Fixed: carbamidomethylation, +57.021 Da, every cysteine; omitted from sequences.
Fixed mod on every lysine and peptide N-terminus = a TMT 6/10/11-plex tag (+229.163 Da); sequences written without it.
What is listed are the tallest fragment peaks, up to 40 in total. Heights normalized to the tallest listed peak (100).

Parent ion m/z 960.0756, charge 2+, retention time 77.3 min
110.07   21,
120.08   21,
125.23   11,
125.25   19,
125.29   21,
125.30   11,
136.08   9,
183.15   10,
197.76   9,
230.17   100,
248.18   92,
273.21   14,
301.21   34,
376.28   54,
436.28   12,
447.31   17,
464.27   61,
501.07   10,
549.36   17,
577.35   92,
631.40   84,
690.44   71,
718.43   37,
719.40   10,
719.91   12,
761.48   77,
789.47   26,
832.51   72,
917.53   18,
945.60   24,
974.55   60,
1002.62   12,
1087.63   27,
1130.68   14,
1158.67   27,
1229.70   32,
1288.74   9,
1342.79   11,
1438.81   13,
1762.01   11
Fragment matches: 376.28 -> y1 +K; 447.31 -> y2 +A; 631.40 -> y4 +PS; 718.43 -> y5 +S; 789.47 -> y6 +A; 917.53 -> y8 +GA; 974.55 -> y9 +G; 1087.63 -> y10 +L; 1158.67 -> y11 +A; 1229.70 -> y12 +A; 1342.79 -> y13 +L; 301.21 -> b1 +A; 464.27 -> b2 +Y; 577.35 -> b3 +L; 690.44 -> b4 +L; 761.48 -> b5 +A; 832.51 -> b6 +A; 945.60 -> b7 +L; 1002.62 -> b8 +G; 1130.68 -> b10 +GA; 1288.74 -> b12 +AS; 273.21 -> a1; 436.28 -> a2; 549.36 -> a3; 136.08 -> Y immonium; 230.17 -> whole tag
Leading candidate: AYLLAALGGAASPSAK [confident, 99%]
Chemical formula: C82[13C]8H149N19[15N]2O24 | Precursor mass error: +3.8 ppm | Bonds covered: 13 of 15 | From protein: Large ribosomal subunit protein P2 (rplp2, A0A8C4ZLA0) | Position in protein: 6-21 | Observed mass: 1918.137 Da | Order not shown by the fragments: G9-A10, P13-S14

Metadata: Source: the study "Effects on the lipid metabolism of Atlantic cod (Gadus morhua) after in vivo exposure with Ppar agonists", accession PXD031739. The biological source of the sample is Gadus morhua. The sample: material: liver. Proteolysis: trypsin. The instrument in this experiment was Q Exactive; ions were fragmented by HCD.